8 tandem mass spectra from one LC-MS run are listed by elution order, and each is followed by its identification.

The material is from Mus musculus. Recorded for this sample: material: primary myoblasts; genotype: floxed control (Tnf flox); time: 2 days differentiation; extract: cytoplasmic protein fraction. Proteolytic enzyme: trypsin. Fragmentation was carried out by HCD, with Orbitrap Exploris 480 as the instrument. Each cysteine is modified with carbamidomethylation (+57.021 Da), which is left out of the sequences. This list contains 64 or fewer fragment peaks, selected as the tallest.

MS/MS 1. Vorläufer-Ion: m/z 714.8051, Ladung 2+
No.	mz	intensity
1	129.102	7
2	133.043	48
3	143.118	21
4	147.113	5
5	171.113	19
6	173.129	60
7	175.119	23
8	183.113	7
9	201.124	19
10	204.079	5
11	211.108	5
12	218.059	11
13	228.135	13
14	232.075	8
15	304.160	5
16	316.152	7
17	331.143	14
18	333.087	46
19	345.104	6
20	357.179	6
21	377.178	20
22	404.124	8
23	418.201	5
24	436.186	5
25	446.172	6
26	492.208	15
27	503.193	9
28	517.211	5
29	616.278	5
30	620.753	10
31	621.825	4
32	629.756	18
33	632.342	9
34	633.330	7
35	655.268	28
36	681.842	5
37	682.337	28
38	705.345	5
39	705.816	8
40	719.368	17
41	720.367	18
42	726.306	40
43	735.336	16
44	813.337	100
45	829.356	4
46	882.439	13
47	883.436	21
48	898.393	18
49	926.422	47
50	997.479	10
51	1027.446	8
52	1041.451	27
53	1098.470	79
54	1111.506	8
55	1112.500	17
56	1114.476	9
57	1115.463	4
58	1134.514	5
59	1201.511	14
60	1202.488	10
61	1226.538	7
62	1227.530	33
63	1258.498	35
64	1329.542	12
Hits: {"VACGDLSAYDSDR": "99%"}
Mass error: -2.1 ppm | Bonds covered: 11 of 12 | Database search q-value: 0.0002
Interpreted peaks: 133.043 Imm-C(cam) | 143.118 a2 | 171.113 b2 | 173.129 int(LS-CO) | 175.119 y1 | 183.113 int(LS-H2O) | 201.124 int(LS) | 204.079 int(AC-CO) | 218.059 int(CG) | 232.075 int(AC) | 316.152 int(DLS) | 331.143 b3 | 333.087 int(CGD) | 377.178 y3 | 404.124 int(ACGD) | 446.172 int(CGDL) | 492.208 y4 | 503.193 b5 | 616.278 b6 | 620.753 y11-H2O²⁺ | 629.756 y11²⁺ | 655.268 y5 | 726.306 y6 | 813.337 y7 | 926.422 y8 | 1041.451 y9 | 1098.470 y10 | 1258.498 y11 | 1329.542 y12

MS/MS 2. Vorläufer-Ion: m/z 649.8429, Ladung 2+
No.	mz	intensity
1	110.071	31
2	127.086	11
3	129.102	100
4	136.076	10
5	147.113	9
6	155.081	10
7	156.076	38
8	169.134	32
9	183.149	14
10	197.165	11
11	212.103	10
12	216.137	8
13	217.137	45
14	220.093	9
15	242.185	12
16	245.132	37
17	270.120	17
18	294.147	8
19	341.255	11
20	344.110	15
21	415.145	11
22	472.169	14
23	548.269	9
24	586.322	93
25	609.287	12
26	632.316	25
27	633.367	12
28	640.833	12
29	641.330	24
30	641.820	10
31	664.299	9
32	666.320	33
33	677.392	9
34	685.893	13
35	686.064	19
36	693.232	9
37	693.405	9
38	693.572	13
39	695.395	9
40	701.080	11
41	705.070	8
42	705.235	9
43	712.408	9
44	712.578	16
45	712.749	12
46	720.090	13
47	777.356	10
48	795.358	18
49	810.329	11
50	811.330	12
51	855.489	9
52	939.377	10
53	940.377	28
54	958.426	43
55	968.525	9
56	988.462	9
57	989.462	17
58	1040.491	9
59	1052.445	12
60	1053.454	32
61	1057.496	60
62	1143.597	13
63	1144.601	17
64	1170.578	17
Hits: {"KIVYEGPELNH": "99%"}
Mass error: +3.5 ppm | Bonds covered: 7 of 10 | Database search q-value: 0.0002
Interpreted peaks: 110.071 Imm-H | 136.076 Imm-Y | 156.076 y1 | 242.185 b2 | 270.120 y2 | 341.255 b3 | 633.367 b5 | 640.833 precursor-H2O²⁺ | 641.330 precursor-NH3²⁺ | 666.320 y6 | 777.356 y7-H2O | 795.358 y7 | 958.426 y8 | 1057.496 y9 | 1143.597 b10 | 1144.601 b10 isotope | 1170.578 y10

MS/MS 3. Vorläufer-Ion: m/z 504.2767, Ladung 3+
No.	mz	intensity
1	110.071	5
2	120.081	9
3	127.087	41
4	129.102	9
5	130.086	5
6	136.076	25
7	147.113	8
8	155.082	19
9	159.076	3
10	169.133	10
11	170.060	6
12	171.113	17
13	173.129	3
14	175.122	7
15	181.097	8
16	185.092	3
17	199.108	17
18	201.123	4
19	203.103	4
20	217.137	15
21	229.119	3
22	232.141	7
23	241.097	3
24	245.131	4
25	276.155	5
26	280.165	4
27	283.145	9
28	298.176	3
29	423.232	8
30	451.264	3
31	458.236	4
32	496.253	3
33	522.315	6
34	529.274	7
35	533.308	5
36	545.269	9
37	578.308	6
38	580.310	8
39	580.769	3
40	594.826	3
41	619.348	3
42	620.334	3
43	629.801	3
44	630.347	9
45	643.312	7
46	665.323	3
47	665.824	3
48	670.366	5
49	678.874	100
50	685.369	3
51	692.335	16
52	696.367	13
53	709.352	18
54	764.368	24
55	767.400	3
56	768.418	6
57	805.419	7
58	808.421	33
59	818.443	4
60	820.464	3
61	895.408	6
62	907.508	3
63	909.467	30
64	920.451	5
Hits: {"GPPATAR[Dimethyl]FGVPAEGR": "85%"}
Mass error: +2.0 ppm | Bonds covered: 8 of 14
Interpreted peaks: 120.081 Imm-F | 127.087 a2 | 155.082 b2 | 175.122 y1 | 181.097 y3²⁺ | 232.141 y2 | 529.274 y5 | 594.826 y11²⁺ | 630.347 y12²⁺ | 670.366 y13-NH3²⁺ | 678.874 y13²⁺ | 685.369 y7

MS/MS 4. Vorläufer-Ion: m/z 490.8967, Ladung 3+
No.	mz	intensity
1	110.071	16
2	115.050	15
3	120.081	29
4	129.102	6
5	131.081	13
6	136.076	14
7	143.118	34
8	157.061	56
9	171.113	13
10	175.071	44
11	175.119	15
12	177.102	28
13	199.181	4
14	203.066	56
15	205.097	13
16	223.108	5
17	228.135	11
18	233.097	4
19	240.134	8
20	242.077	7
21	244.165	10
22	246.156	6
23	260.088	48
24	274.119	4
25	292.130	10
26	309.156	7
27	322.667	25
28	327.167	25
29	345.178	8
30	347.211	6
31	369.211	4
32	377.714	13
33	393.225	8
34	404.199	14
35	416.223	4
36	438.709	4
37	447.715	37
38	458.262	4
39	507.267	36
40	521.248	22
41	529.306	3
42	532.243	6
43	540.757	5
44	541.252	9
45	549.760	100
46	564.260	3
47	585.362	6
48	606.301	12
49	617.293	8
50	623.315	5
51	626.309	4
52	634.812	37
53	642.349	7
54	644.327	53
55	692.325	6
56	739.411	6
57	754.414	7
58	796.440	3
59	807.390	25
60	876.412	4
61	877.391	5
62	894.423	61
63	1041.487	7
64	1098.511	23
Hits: {"SDGLGFSYHNFAR": "99%"}
Mass error: -0.3 ppm | Bonds covered: 12 of 12 | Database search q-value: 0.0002
Interpreted peaks: 110.071 Imm-H | 120.081 Imm-F | 136.076 Imm-Y | 143.118 int(GL-CO) | 171.113 int(GL) | 175.071 a2 | 175.119 y1 | 177.102 int(GF-CO) | 203.066 b2 | 205.097 int(GF) | 228.135 int(GLG) | 242.077 b3-H2O | 246.156 y2 | 260.088 b3 | 274.119 int(GFS-H2O) | 292.130 int(GFS) | 322.667 y5²⁺ | 393.225 y3 | 404.199 y6²⁺ | 438.709 y7-H2O²⁺ | 447.715 y7²⁺ | 507.267 y4 | 521.248 y8²⁺ | 540.757 y9-H2O²⁺ | 541.252 y9-NH3²⁺ | 549.760 y9²⁺ | 606.301 y10²⁺ | 634.812 y11²⁺ | 644.327 y5 | 692.325 y12²⁺ | 807.390 y6 | 876.412 y7-H2O | 877.391 y7-NH3 | 894.423 y7 | 1041.487 y8 | 1098.511 y9

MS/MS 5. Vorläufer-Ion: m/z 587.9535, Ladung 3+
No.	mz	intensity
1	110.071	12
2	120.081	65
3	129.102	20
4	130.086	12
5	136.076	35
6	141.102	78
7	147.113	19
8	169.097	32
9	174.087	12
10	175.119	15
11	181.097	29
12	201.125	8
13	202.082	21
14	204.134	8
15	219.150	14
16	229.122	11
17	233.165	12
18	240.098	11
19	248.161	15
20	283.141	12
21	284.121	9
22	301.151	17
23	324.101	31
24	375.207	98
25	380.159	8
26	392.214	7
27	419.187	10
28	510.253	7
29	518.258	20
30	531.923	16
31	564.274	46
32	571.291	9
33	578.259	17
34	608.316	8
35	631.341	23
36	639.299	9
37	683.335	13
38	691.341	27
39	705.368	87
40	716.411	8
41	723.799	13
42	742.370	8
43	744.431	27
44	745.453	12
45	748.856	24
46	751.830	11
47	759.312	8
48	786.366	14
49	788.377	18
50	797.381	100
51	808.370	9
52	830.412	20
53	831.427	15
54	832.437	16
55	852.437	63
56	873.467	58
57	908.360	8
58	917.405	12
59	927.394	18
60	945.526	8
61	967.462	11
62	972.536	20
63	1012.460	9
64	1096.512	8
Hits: {"APPN[Deamidated]ATLEHFYQTSGK": "98%"}
Mass error: +1.0 ppm | Bonds covered: 11 of 15 | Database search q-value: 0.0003
Interpreted peaks: 110.071 Imm-H | 120.081 Imm-F | 129.102 y1-H2O | 130.086 y1-NH3 | 136.076 Imm-Y | 141.102 a2 | 147.113 y1 | 169.097 b2 | 204.134 y2 | 392.214 y4 | 531.923 y14³⁺ | 564.274 y15³⁺ | 683.335 y6 | 691.341 y12²⁺ | 748.856 y13²⁺ | 788.377 y14-H2O²⁺ | 797.381 y14²⁺ | 808.370 b15²⁺ | 830.412 y7 | 967.462 y8 | 1096.512 y9

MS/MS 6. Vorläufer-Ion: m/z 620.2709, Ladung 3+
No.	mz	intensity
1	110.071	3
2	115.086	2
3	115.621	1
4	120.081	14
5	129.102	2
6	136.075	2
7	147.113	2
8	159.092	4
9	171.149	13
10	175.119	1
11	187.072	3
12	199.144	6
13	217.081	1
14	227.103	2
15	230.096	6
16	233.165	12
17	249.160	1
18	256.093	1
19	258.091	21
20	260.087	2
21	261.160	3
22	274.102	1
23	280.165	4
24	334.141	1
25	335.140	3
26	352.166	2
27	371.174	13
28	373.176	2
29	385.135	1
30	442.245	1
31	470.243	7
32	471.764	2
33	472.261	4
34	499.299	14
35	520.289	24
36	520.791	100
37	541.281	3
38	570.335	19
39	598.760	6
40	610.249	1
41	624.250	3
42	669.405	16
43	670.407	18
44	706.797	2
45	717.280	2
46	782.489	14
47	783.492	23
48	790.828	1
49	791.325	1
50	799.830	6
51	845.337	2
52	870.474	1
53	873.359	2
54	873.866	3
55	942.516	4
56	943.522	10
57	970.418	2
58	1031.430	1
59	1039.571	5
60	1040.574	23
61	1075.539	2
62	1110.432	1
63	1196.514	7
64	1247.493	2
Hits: {"IFGESEPESHEQHWF": "85%"}
Mass error: -2.7 ppm | Bonds covered: 6 of 14 | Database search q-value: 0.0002
Interpreted peaks: 110.071 Imm-H | 120.081 Imm-F | 159.092 Imm-W | 233.165 a2 | 261.160 b2 | 352.166 y2 | 598.760 y9²⁺ | 706.797 y11²⁺ | 790.828 y13-H2O²⁺ | 791.325 y13-H2O²⁺ isotope | 799.830 y13²⁺ | 873.359 y14²⁺ | 873.866 y14²⁺ isotope | 970.418 y7 | 1196.514 y9

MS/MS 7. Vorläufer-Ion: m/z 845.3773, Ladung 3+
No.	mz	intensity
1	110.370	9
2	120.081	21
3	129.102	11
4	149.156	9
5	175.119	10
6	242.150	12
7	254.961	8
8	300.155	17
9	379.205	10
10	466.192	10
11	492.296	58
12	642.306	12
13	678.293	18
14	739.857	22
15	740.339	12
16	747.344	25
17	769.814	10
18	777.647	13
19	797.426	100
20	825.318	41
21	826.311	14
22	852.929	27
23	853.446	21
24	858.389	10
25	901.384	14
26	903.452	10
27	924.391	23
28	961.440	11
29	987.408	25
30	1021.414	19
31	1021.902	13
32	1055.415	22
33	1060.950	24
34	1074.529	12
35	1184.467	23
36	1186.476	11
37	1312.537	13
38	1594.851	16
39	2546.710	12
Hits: {"HLGAIPPESGDFQEMVCQACMR via the M+1 peak": "90%"}
Bonds covered: 10 of 21 | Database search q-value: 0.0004
Interpreted peaks: 120.081 Imm-F | 175.119 y1 | 242.150 int(LGA) | 379.205 b4 | 466.192 y3 | 492.296 b5 | 739.857 b14²⁺ | 797.426 b8-H2O | 825.318 y6 | 924.391 y7 | 1021.414 y17²⁺ | 1055.415 y8 | 1074.529 b11 | 1184.467 y9 | 1312.537 y10

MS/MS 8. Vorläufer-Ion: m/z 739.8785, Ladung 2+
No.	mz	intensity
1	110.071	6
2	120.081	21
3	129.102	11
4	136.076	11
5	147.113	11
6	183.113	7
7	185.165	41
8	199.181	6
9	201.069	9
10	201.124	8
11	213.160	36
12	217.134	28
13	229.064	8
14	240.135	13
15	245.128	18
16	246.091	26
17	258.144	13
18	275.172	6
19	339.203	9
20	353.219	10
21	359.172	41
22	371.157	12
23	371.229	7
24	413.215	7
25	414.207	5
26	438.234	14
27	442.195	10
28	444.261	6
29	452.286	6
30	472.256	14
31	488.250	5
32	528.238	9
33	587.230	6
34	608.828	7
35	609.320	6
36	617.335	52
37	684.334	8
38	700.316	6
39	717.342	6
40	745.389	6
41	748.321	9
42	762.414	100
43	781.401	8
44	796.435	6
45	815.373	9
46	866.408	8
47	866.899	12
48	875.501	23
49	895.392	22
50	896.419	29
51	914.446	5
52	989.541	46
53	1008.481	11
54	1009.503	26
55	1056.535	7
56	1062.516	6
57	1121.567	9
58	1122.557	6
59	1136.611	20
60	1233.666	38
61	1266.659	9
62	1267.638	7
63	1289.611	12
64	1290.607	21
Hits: {"MNPFNLPNLYQK": "99%"}
Mass error: +2.5 ppm | Bonds covered: 8 of 11 | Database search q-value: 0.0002
Interpreted peaks: 120.081 Imm-F | 129.102 y1-H2O | 136.076 Imm-Y | 147.113 y1 | 217.134 int(PF-CO) | 229.064 b2-NH3 | 245.128 int(PF) | 246.091 b2 | 258.144 y2-NH3 | 275.172 y2 | 359.172 int(NPF) | 438.234 y3 | 472.256 int(PFNL) | 488.250 int(PNLY) | 587.230 b5-NH3 | 608.828 y10-NH3²⁺ | 617.335 y10²⁺ | 700.316 b6-NH3 | 717.342 b6 | 745.389 y6-NH3 | 762.414 y6 | 875.501 y7 | 989.541 y8 | 1136.611 y9 | 1233.666 y10